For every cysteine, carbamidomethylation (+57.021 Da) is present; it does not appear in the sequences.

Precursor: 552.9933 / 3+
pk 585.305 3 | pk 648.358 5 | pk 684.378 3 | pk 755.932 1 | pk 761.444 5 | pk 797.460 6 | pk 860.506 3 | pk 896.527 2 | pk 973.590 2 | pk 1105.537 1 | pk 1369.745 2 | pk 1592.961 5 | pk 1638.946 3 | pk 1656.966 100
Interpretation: REDALVLTKQGLVSK (90%)
Elemental formula: C72H129N21O23
Monoisotopic mass: 1655.9570 Da
Precursor error: +0.6 ppm
Explained intensity: 83%
Backbone bonds with an ion: 4 of 14
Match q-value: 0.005
Protein: Carboxy-terminal domain RNA polymerase II polypeptide A small phosphatase 2 (Ctdsp2, Q8BX07)
Measured neutral mass: 1655.958 Da
Residues whose order the peaks leave open: R1-L5, T8-S14
Assigned peaks:
1656.966,parent
797.460,b7
860.506,y8
684.378,b6
585.305,b5
973.590,y9
755.932,b14^2

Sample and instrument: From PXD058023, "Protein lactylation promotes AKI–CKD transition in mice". The biological material was derived from Mus musculus. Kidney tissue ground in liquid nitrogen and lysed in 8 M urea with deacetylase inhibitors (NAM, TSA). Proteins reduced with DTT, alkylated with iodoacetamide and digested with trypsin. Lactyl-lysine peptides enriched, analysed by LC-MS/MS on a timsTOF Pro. Proteolysis: trypsin. Instrument for these spectra: timsTOF Pro. Fragment m/z values are singly charged equivalents where a charge could be assigned, and as recorded otherwise.